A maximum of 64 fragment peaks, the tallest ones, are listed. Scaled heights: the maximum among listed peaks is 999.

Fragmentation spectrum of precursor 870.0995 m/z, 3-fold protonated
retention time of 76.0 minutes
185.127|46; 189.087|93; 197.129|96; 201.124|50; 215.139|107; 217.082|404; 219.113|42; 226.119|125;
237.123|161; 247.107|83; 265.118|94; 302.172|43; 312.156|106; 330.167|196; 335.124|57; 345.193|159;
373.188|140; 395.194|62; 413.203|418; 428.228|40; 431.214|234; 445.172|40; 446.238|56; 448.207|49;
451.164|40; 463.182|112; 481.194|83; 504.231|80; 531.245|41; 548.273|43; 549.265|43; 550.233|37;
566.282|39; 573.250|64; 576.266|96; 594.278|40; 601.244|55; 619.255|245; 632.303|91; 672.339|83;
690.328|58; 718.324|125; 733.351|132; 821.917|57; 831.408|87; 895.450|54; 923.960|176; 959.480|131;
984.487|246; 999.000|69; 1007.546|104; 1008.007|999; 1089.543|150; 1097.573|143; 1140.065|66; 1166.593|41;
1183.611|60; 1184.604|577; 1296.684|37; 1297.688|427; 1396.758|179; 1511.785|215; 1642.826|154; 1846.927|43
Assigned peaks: {"185.127": "y1", "446.238": "y3", "632.303": "y5", "733.351": "y6", "984.487": "y8", "1097.573": "y9", "1184.604": "y10", "1297.688": "y11", "1396.758": "y12", "1511.785": "y13", "1642.826": "y14", "821.917": "y14²⁺", "895.450": "y15²⁺", "1846.927": "y16", "923.960": "y16²⁺", "959.480": "y17²⁺", "1008.007": "y18²⁺", "1089.543": "y19²⁺", "1140.065": "y20²⁺", "217.082": "b2", "330.167": "b3", "431.214": "b4", "594.278": "b5", "428.228": "y3-H2O", "1166.593": "y10-H2O", "999.000": "y18-H2O²⁺", "312.156": "b3-H2O", "413.203": "b4-H2O", "576.266": "b5-H2O", "189.087": "a2", "302.172": "a3", "566.282": "a5", "197.129": "internal IT-H2O", "201.124": "internal IS", "215.139": "internal IT", "226.119": "internal PAG", "237.123": "internal TY-CO", "247.107": "internal TY-H2O", "265.118": "internal TY", "373.188": "internal PAGF", "451.164": "internal GFMD", "504.231": "internal PAGFM", "619.255": "internal PAGFMD"}
Possible identities: {"TDITYPAGFMDVISIDK(+8)TGENFR(+10)": "near certain"}
Mods: a heavy SILAC label on K17 and a heavy SILAC label on R23; Matched intensity: 83%; Bond coverage: 18 of 22; Taxon: Homo sapiens; Order not shown by the fragments: T1-D2, D16-K17, G19-E20, N21-F22

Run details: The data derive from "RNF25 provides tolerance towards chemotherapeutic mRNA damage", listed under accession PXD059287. The sample was taken from Homo sapiens. Sample details: strain: HAP1; material: cells; dose: 5 µM; time: 4 hours; extract: diGly (ubiquitin remnant) peptide enrichment. The digest was prepared with trypsin. These are HCD spectra acquired on Q Exactive Plus.